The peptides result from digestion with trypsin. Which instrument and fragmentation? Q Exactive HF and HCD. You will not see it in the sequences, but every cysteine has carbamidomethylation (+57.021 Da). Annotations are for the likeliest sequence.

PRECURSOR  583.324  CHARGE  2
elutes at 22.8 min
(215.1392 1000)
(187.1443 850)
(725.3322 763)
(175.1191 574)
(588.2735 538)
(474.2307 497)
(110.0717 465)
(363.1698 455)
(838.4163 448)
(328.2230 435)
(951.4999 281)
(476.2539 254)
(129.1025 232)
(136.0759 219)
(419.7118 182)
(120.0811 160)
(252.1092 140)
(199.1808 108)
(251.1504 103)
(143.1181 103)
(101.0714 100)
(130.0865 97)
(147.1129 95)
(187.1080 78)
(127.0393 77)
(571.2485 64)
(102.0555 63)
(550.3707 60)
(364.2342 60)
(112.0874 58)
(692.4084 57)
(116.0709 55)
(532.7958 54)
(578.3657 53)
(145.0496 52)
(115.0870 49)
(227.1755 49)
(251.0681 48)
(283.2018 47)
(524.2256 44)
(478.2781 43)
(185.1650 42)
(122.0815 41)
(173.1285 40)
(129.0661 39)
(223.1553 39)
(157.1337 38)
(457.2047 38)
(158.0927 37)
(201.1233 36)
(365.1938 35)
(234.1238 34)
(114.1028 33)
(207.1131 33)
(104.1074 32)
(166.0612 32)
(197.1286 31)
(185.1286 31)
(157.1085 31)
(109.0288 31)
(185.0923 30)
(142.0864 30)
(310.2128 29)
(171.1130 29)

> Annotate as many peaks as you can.
y1 = 175.12 | y4 = 474.23 | y5 = 588.27 | y6 = 725.33 | y6(2+) = 363.17 | y7 = 838.42 | y7(2+) = 419.71 | y8 = 951.50 | y8(2+) = 476.25 | y9(2+) = 532.80 | b2 = 215.14 | b3 = 328.22 | b5 = 578.37 | b6 = 692.41 | y1-H2O = 157.11 | y1-NH3 = 158.09 | y4-NH3 = 457.20 | y5-NH3 = 571.25 | b2-H2O = 197.13 | b3-H2O = 310.21 | a2 = 187.14 | a5 = 550.37 | int. PS = 185.09 | int. LL-CO = 199.18 | int. LH-CO = 223.16 | int. LL = 227.18 | int. LH = 251.15 | int. HN = 252.11 | int. LLH = 364.23 | int. LHN = 365.19 | int. LLHN = 478.28 | Imm-H = 110.07 | Imm-R-NH3 = 112.09

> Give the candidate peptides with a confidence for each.
TLLLHNPSDR, probability 0.99

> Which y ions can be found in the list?
y1, y4, y5, y6, y7, y8 and y9.

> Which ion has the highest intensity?
m/z 215.1392 is assigned as b2, that is, the first 2 residues (TL), charge 1+.

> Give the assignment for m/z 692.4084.
m/z 692.4084 is identified as b6, representing the first 6 residues (TLLLHN), charge 1+.

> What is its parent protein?
Late embryogenesis abundant protein LEA-2 subgroup domain-containing protein (CFC21_072778, A0A9R1HJ21, Triticum aestivum), residues 87 to 96; it is shared, with other genes numbering 4.